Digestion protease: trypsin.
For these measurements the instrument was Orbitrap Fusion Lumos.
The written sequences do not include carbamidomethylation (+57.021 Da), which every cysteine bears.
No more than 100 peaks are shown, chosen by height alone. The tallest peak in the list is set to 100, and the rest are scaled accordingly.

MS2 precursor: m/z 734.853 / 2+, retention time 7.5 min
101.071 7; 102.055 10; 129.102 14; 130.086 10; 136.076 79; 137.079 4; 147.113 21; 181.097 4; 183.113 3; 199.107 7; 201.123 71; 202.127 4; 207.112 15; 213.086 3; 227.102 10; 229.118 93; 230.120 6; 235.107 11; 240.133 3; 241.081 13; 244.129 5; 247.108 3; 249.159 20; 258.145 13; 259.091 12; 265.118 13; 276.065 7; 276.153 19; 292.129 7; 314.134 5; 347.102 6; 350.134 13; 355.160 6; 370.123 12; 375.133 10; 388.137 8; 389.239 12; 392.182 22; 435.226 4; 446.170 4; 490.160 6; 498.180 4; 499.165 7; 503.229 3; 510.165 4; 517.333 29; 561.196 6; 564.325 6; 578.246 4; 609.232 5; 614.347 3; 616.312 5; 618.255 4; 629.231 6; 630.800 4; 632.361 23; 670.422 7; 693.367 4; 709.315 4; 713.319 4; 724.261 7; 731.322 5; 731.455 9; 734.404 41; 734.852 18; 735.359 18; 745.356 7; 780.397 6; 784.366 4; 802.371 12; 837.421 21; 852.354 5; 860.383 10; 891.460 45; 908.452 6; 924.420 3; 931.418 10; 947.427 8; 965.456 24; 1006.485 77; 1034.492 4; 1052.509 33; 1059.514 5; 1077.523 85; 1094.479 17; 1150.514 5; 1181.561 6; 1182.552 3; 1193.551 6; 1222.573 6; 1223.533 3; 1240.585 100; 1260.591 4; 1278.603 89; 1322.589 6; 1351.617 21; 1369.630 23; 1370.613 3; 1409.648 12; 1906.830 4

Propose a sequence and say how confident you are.
#1 VEYADCVDKLEK (confident)

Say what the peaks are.
Imm-E	102.06
y1-H2O	129.10
y1-NH3	130.09
Imm-Y	136.08
Imm-Y M+1	137.08
y1	147.11
a2	201.12
a2 M+1	202.13
internal YA-CO	207.11
b2	229.12
b2 M+1	230.12
internal YA	235.11
internal DK	244.13
y2-H2O	258.15
internal DC	276.07
y2	276.15
internal ADC	347.10
internal YAD	350.13
internal DCV	375.13
y3	389.24
b3	392.18
internal ADCV	446.17
internal DCVD	490.16
internal CVDK	503.23
internal YADC	510.17
y4	517.33
b5	578.25
y5-H2O	614.35
y5	632.36
precursor^2	734.85
precursor^2 M+1	735.36
y7	891.46
y8	1006.49
y9-H2O	1059.51
y9	1077.52
b10	1193.55
y10-H2O	1222.57
y10	1240.59
b11	1322.59
y11-H2O	1351.62
y11	1369.63
Further peaks fit a co-eluting peptide: IYQEEEMPESGAGSEFNRK [z=3] - y4 564.33, y5 693.37, y6 780.40, y7 837.42, y8 908.45, y10 1052.51, y11 1181.56, y12 1278.60, y13 1409.65